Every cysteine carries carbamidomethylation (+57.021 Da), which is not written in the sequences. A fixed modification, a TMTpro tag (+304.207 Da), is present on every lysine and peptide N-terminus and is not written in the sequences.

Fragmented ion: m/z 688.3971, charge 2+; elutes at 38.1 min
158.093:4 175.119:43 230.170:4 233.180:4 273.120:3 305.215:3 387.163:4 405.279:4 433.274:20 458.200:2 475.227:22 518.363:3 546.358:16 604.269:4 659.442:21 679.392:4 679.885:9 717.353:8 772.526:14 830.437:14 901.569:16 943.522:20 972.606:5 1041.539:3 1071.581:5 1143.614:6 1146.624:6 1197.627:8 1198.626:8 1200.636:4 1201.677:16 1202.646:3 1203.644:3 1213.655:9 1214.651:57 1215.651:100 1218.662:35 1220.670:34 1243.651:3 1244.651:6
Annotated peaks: 175.119 [y1] | 475.227 [y4] | 604.269 [y5] | 717.353 [y6] | 830.437 [y7] | 943.522 [y8] | 433.274 [b1] | 546.358 [b2] | 659.442 [b3] | 772.526 [b4] | 901.569 [b5] | 972.606 [b6] | 1201.677 [b8] | 158.093 [y1-NH3] | 273.120 [y2-NH3] | 387.163 [y3-NH3] | 458.200 [y4-NH3] | 405.279 [a1] | 518.363 [a2] | 679.392 [precursor-H2O^2+] | 679.885 [precursor-NH3^2+] | 305.215 [intact tag]
Best hit: QIIIEANDR (confidence 99%)
PTMs: only the fixed ones
Formula: C53[13C]7H103N15[15N]2O19
Theoretical neutral mass: 1374.7792 Da
Intensity explained: 46%
Bonds covered: 7 of 8
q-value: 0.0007
Protein: Spermatogenesis-defective protein 39 homolog (Vipas39, Q8BGQ1)
Protein positions: 298-306
Observed mass: 1374.780 Da
Stretches of unproven order: N7-D8

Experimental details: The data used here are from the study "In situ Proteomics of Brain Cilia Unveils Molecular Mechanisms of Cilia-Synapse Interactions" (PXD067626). The sample was obtained from Mus musculus. Sample details: extract: streptavidin-enriched biotinylated proteins; fraction: fraction 4. Peptides were produced with trypsin as the protease. Precursors were fragmented using HCD.